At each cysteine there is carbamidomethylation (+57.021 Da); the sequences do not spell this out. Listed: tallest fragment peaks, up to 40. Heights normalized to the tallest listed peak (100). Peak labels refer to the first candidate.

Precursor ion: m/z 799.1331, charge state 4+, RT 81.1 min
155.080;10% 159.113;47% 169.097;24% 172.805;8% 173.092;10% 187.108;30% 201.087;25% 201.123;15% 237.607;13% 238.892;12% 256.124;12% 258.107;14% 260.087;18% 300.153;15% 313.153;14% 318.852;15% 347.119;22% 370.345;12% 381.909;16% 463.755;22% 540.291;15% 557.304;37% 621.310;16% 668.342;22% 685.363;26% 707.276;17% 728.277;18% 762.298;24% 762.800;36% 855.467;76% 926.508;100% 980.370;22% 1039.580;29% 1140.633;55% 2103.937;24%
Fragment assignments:
* 159.113 = a2
* 169.097 = b2-H2O
* 173.092 = int(AE-CO)
* 187.108 = b2
* 201.087 = int(AE)
* 201.123 = int(VT)
* 256.124 = b3-H2O
* 260.087 = int(SGD)
* 300.153 = int(AEV)
* 313.153 = b4-H2O
* 347.119 = int(SSGD)
* 463.755 = y9++
* 557.304 = y5
* 668.342 = y6-NH3
* 685.363 = y6
* 855.467 = y8
* 926.508 = y9
* 1039.580 = y10
* 1140.633 = y11
Best candidate: VSSGDSEDDTRSFEELAEVTLAGLQHSSVK
Certainty: 60%

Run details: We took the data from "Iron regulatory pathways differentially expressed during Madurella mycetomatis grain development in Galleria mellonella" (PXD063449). The specimen is from Madurella mycetomatis. Sample conditions: strain: MM55; material: mycelia; treatment: iron limitation; time: 7 days; medium: iron-deplete yeast nitrogen base with glucose and glutamine, pH 6.5; extract: SDS lysate, FASP tryptic digest. Enzymatic digestion was performed using trypsin. How were the spectra acquired? On Q Exactive, using HCD.